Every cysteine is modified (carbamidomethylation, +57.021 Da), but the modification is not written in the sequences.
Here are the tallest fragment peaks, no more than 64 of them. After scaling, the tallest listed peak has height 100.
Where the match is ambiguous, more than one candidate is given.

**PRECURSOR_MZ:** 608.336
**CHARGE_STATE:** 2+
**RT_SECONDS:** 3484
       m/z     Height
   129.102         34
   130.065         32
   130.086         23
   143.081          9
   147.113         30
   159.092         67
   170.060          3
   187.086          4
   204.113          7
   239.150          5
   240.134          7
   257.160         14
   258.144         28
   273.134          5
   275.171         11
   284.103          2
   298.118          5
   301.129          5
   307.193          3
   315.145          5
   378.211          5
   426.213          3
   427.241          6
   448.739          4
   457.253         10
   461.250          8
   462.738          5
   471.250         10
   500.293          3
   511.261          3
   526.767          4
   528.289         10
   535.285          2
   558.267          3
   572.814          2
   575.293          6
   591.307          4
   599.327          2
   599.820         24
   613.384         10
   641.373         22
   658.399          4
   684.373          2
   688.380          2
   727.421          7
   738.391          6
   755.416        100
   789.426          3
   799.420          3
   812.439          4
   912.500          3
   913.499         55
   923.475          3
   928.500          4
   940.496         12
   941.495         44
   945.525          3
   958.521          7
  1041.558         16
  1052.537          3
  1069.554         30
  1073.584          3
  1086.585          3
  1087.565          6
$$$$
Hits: {"AAQRTINWQK": "99%"}
Modifications: none | Calculated mass: 1214.6520 Da | Intensity explained: 82% | Cleavages seen: 9 of 9 | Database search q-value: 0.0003 | Peptide ends: one end was not made by the enzyme | Order not shown by the fragments: none
Labelled peaks:
ion	m/z
y1-H2O	129.102
y1-NH3	130.086
b2	143.081
y1	147.113
Imm-W	159.092
y2-H2O	257.160
y2-NH3	258.144
NW-CO internal	273.134
y2	275.171
NW internal	301.129
WQ internal	315.145
b7++	378.211
b4	427.241
AQRT internal	457.253
y3	461.250
b8-NH3++	462.738
b8++	471.250
a5	500.293
b5-NH3	511.261
b9-NH3++	526.767
b5	528.289
b9++	535.285
y4-NH3	558.267
y9++	572.814
y4	575.293
precursor-H2O++	599.327
precursor-NH3++	599.820
b6	641.373
y5	688.380
a7	727.421
b7-NH3	738.391
b7	755.416
y6	789.426
a8	913.499
y7-NH3	928.500
b8	941.495
y7	945.525
a9	1041.558
b9	1069.554
y8	1073.584

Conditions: Digestion protease: trypsin. MS2 spectra: HCD, acquired on Orbitrap Exploris 480.